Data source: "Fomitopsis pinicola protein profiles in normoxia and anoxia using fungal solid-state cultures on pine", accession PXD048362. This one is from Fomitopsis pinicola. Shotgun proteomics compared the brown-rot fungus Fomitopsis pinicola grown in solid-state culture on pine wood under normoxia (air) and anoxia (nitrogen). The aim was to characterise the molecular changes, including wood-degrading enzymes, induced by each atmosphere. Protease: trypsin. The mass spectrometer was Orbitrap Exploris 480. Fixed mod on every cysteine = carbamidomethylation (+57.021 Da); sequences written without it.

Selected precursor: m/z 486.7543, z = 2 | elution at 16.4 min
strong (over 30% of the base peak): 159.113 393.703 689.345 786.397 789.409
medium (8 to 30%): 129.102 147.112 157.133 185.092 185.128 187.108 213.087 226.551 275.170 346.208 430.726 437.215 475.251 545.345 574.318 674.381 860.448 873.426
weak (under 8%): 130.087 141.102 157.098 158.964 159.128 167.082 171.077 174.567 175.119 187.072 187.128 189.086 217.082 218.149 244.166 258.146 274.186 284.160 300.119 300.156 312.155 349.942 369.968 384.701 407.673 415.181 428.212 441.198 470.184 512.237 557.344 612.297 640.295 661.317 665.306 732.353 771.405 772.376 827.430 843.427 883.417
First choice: VSPDVEAGAK - 99%
Modified residues: none; Error: +1.7 ppm; Bond coverage: 9 of 9; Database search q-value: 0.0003; Residues the ladder does not order: none
Marked peaks:
mz,ion
129.102,y1-H2O
130.087,y1-NH3
147.112,y1
157.098,int SP-CO
159.113,a2
167.082,int SP-H2O
185.092,int SP
187.108,b2
213.087,int PD
218.149,y2
258.146,y3-NH3
275.170,y3
284.160,b3
300.119,int SPD
312.155,int PDV
346.208,y4
384.701,y8-H2O++
393.703,y8++
415.181,int DVEA
428.212,y9-H2O++
437.215,y9++
441.198,int PDVE
475.251,y5
512.237,int PDVEA
574.318,y6
689.345,y7
786.397,y8
873.426,y9
Another precursor seems to contribute: LADELREK (2+), giving b2 185.128, b3 300.156, y5 674.381, y6 789.409, b7 827.430, y7 860.448